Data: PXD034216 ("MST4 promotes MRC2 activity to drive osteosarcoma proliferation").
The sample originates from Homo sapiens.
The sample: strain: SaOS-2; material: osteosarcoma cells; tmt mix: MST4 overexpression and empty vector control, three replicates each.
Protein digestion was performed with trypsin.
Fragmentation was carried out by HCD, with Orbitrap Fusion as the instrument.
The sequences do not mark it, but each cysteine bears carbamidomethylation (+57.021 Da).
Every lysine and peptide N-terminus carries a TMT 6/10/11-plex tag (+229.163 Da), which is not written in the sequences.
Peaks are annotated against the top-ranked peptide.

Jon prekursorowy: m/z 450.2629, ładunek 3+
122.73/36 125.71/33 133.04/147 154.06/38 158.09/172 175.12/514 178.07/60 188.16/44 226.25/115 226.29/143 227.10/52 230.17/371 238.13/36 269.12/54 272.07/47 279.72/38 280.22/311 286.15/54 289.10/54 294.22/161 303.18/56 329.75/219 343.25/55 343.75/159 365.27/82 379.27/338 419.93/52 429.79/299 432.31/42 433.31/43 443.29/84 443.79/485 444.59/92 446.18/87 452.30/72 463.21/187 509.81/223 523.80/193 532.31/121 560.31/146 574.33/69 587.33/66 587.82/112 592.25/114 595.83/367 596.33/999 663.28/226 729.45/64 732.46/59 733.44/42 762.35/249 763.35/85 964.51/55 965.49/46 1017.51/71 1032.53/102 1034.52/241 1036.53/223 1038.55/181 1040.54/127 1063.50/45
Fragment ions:
  133.04 immonium C(cam)
  158.09 y1-NH3
  175.12 y1
  230.17 tag ion
  286.15 y2-NH3
  294.22 b1²⁺
  303.18 y2
  343.75 b2²⁺
  379.27 b3²⁺
  443.79 b4²⁺
  444.59 precursor-NH3³⁺
  446.18 y3-NH3
  463.21 y3
  523.80 b5²⁺
  592.25 y4
  663.28 y5
  762.35 y6
Top candidate: KVAECQR
P(correct): 99%
Formula: C51[13C]8H103N15[15N]2O16S; Mass error: -2.2 ppm; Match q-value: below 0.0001; Neutral mass: 1347.767 Da; Residues the ladder does not order: none